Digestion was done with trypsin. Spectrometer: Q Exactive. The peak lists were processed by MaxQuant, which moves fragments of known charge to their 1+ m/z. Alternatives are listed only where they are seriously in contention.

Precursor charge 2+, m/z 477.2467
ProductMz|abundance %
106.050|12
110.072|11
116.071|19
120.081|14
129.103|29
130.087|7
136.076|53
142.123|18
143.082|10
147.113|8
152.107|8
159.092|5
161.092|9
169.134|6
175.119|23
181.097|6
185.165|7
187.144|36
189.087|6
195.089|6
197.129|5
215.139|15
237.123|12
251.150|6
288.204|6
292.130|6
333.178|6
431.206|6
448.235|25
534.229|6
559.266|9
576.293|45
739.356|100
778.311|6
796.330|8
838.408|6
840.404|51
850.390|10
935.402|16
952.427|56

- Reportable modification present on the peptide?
  Yes. What should be reported: carbamidomethylation on C5.

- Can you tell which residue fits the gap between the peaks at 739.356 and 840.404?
  The distance between the peaks is 101.048, which fits the residue mass of threonine (T), 101.048.

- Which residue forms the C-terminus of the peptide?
  That is arginine (R).

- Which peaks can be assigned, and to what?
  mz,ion
136.076,imm Y
175.119,y1
187.144,a2
197.129,b2-H2O
215.139,b2
288.204,y2
292.130,int YQ
431.206,y3-NH3
448.235,y3
559.266,y4-NH3
576.293,y4
739.356,y5
840.404,y6

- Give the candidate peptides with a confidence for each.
  LTYQC(cam)LR, 0.99

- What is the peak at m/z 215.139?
  The identity of the m/z 215.139 peak is b2: the first 2 residues (LT), charge 1+.

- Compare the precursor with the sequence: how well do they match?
  The error is -1.2 ppm relative to the theoretical m/z of 477.2473.

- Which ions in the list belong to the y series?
  y1, y2, y3, y4, y5 and y6.